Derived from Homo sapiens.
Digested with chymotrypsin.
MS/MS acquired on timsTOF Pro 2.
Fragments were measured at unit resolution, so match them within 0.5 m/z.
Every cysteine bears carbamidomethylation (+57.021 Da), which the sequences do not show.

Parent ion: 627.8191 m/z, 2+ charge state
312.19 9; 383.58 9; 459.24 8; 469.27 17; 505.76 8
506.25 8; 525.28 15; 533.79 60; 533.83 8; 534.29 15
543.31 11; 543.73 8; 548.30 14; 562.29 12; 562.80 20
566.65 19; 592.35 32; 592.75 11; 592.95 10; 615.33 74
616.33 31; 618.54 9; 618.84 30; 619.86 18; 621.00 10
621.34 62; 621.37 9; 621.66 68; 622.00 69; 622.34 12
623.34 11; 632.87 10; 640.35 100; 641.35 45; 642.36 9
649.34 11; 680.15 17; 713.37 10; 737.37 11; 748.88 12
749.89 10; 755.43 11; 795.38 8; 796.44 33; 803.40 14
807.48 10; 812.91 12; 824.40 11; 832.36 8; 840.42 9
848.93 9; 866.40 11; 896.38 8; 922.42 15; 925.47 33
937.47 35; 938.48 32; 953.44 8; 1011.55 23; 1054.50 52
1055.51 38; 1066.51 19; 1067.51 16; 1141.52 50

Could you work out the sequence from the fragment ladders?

Converting the precursor at m/z 627.8191 (2+) to neutral mass gives 1253.624 Da.

y series, read from the C-terminus, beginning at water plus a proton (19.018):
y 543.31: +524.29 = an unresolved gap
y 640.35: +97.04 = P
y 796.44: +156.09 = R
y 925.47: +129.03 = E
y 1054.50: +129.03 = E
y 1141.52: +87.02 = S
How far from the last y ion to MH+? 113.11 = L/I

b-ion series, N-terminus onward, starting at 1.007 (a proton):
b 459.24: +458.23 = an unresolved gap
b 615.33: +156.09 = R
b 937.47: +322.14 = an unresolved gap
b 1066.51: +129.04 = E
Difference between MH+ less water and the last b ion: 170.11 = a gap that could be A + V, or G + L/I

b 937.47 plus y 543.31 differs from the neutral mass plus two protons by 225.14 = a gap that could be K/Q + P

Together the steps give LSEERP<225.14>E<170.11>, with each open stretch written as its mass. I and L are not distinguished.

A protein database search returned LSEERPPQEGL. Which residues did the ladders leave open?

The gap of 225.14 is PQ, calculated 225.111.
The gap of 170.11 is GL, calculated 170.106.
Whole peptide: calculated 1253.625 Da, measured 1253.624.

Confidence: 0.99
Ion assignments:
312.19,b3-H2O
459.24,b4
533.79,b9++
543.31,y5
562.29,b10++ or y10-H2O++
615.33,b5
616.33,b5 13C
618.84,parent-H2O++
640.35,y6
641.35,y6 13C
796.44,y7
925.47,y8
937.47,b8
1054.50,y9
1055.51,y9 13C
1066.51,b9
1141.52,y10